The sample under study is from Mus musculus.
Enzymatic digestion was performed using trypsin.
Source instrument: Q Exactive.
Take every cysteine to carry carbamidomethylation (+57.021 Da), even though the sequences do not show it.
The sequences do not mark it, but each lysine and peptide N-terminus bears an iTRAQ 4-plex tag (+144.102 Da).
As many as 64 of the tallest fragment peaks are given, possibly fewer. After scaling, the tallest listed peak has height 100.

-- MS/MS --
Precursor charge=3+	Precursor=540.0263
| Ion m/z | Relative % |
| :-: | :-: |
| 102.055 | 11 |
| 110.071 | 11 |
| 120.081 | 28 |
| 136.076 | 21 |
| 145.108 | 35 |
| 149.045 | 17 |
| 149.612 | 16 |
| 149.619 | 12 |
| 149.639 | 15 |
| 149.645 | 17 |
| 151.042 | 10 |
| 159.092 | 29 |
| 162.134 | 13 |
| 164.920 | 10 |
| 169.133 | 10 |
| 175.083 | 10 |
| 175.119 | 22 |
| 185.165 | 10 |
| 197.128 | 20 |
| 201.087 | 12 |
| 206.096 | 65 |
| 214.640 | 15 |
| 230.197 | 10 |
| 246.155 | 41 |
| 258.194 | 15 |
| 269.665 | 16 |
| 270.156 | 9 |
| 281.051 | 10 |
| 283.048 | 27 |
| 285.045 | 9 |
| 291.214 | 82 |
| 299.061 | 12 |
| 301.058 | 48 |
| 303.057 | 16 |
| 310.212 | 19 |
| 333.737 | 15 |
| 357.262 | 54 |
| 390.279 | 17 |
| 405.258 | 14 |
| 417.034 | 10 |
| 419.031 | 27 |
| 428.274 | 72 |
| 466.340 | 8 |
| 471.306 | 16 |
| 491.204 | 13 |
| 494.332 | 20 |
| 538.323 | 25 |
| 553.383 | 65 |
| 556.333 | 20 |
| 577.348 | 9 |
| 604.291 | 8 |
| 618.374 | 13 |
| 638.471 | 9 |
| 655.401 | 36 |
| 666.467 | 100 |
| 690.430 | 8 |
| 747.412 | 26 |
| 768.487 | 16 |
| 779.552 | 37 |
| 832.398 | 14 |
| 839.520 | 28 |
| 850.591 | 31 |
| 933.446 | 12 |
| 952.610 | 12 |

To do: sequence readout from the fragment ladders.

Taking the precursor at m/z 540.0263 with its charge of 3+, we get a neutral mass of 1617.057 Da.

From the C-terminus, the y series, with water plus one proton (19.018) as its origin:
y1 291.214: +272.196 = K(+144.10)
y2 428.274: +137.060 = H
y3 556.333: +128.059 = Q
y4 655.401: +99.068 = V
y5 768.487: +113.086 = L/I
y6 839.520: +71.033 = A
y7 952.610: +113.090 = L/I
Remainder from the last y ion to MH+: 665.45 = a stretch of undetermined residues

Starting from a proton (1.007), the b series reads from the N-terminus:
b1 258.194: +257.187 = L/I with the terminal +144.10
b2 357.262: +99.068 = V
b4 553.383: +196.121 = possibly P + V
b5 666.467: +113.084 = L/I
b6 779.552: +113.085 = L/I
b7 850.591: +71.039 = A

These steps get as far as LV[196.121 Da]LLALVQHK, leaving the gaps open. Any L could be I.

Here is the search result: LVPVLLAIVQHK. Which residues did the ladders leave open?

- PV: calculated 196.121, observed 196.121
The peptide's calculated mass is 1617.059 Da.

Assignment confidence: 0.99
Fragment ions: 110.071 [imm. H] | 145.108 [whole tag] | 169.133 [internal-VP-CO] | 197.128 [internal-VP] | 214.640 [y2++] | 230.197 [a1] | 258.194 [b1] | 270.156 [y3-NH3++] | 291.214 [y1] | 310.212 [internal-PVL] | 357.262 [b2] | 428.274 [y2] | 494.332 [internal-PVLLA] | 538.323 [y3-H2O] | 553.383 [b4] | 556.333 [y3] | 638.471 [a5] | 655.401 [y4] | 666.467 [b5] | 768.487 [y5] | 779.552 [b6] | 839.520 [y6] | 850.591 [b7] | 952.610 [y7]